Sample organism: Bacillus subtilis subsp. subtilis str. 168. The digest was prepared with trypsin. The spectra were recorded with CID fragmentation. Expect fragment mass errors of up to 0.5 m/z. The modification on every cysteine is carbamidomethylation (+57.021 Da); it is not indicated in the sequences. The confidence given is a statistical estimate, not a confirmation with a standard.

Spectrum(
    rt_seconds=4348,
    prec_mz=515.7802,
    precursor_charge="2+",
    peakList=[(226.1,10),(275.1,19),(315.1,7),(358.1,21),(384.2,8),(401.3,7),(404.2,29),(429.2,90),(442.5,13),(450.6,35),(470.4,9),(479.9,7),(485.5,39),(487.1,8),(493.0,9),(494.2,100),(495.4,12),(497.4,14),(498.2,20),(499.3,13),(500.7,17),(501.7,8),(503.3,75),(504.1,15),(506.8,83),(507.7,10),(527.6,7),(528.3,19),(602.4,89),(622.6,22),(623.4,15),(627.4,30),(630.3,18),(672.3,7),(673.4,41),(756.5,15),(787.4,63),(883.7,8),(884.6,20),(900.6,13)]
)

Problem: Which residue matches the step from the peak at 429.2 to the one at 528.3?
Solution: The interval measures 99.1 and matches valine (V), residue mass 99.1.

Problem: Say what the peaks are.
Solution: 275.1 = y3 +GAK, 404.2 = y4 +E, 503.3 = y5 +V, 602.4 = y6 +V, 673.4 = y7 +A, 787.4 = y8 +N, 900.6 = y9 +I, 450.6 = y9²⁺, 358.1 = b3 +[+43.0058]-SIN, 429.2 = b4 +A, 528.3 = b5 +V, 627.4 = b6 +V, 756.5 = b7 +E, 884.6 = b9 +GA, 226.1 = b2-H2O, 401.3 = a4, 506.8 = precursor-H2O²⁺, 504.1 = y5 iso1

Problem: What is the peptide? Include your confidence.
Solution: [+43.0058]-SINAVVEGAK - 0.90

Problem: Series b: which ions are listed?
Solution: b3, b4, b5, b6, b7 and b9.

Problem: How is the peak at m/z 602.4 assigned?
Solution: m/z 602.4 is due to y6, that is, the last 6 residues (VVEGAK), charge 1+.